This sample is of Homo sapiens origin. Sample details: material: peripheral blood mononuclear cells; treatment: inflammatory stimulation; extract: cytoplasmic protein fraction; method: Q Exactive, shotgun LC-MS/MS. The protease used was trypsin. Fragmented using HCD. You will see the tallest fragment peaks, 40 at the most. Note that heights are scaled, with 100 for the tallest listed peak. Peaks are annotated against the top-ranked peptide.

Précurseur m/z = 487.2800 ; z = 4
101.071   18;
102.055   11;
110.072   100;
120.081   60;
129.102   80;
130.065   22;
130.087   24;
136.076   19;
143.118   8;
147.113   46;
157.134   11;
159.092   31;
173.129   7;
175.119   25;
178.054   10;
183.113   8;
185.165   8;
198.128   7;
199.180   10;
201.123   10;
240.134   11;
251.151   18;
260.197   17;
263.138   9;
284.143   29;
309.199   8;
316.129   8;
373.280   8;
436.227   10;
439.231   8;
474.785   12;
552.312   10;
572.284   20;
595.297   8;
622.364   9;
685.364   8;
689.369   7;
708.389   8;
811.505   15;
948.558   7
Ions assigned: 147.113 y1 +K, 260.197 y2 +L, 373.280 y3 +L, 811.505 y7, 948.558 y8 +H, 474.785 y8++, 572.284 b4, 685.364 b5 +I, 129.102 y1-H2O, 130.087 y1-NH3, 622.364 y11-NH3++, 240.134 b2-NH3, 120.081 b2-H2O++, 251.151 int IH, 316.129 int EW, 439.231 int IHST, 101.071 immonium Q, 102.055 immonium E, 110.072 immonium H, 159.092 immonium W
Ranking:
1) KQEWIQAIHSTIHLLK via the M+1 peak | 0.85
2) anything else | 0.15
Modified residues: none | Calculated monoisotopic mass: 1944.0945 Da | Share of listed intensity explained: 69% | Bond coverage: 7 of 15 | Species: Homo sapiens | Measured neutral mass: 1945.091 Da (M+1 peak) | Order not fixed by the main ion series: K1-W4, Q6-I8, S10-H13